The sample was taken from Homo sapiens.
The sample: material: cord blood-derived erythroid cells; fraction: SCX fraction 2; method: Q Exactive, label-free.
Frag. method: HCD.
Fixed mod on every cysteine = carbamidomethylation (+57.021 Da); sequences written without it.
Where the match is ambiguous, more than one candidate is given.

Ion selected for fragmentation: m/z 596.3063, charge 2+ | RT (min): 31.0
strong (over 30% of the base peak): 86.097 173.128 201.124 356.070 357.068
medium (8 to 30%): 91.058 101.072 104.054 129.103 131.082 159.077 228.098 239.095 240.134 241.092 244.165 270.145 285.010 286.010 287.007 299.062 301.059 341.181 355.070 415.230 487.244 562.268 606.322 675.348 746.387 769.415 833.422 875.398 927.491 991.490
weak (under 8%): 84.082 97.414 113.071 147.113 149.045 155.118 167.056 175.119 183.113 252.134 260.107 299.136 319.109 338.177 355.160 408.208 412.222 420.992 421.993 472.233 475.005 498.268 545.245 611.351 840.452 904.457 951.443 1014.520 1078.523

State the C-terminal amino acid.
It is lysine (K).

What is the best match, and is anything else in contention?
LSSASAIM(ox)GNPK
Confidence: 99%
Competing matches: -

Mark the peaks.
- y1, 147.113
- y2, 244.165
- y4, 415.230
- y5, 562.268
- y6, 675.348
- y6++, 338.177
- y7, 746.387
- y8, 833.422
- y9, 904.457
- y10, 991.490
- y11, 1078.523
- b2, 201.124
- y1-H2O, 129.103
- y5-CH4SO, 498.268
- y5-NH3, 545.245
- y6-CH4SO, 611.351
- y8-H2O++, 408.208
- y10-CH4SO, 927.491
- y10-H2O++, 487.244
- y11-CH4SO, 1014.520
- b2-H2O, 183.113
- b3-H2O, 270.145
- b4-H2O, 341.181
- a2, 173.128
- internal-SA-CO, 131.082
- internal-SA, 159.077
- internal-M(ox)GN, 319.109
- immonium K-NH3, 84.082
- immonium L/I, 86.097
- immonium M, 104.054

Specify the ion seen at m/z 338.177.
At m/z 338.177: y6++, corresponding to the last 6 residues (IMGNPK), charge 2+.

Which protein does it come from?
Hemoglobin subunit gamma-2 (HBG2, P69892), residues 49 to 60 (other genes whose proteins hold it: 1).

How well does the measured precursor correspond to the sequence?
Referenced to the computed m/z of 596.3055, the error is +1.3 ppm.

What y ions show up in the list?
y1, y2, y4, y5, y6, y7, y8, y9, y10 and y11.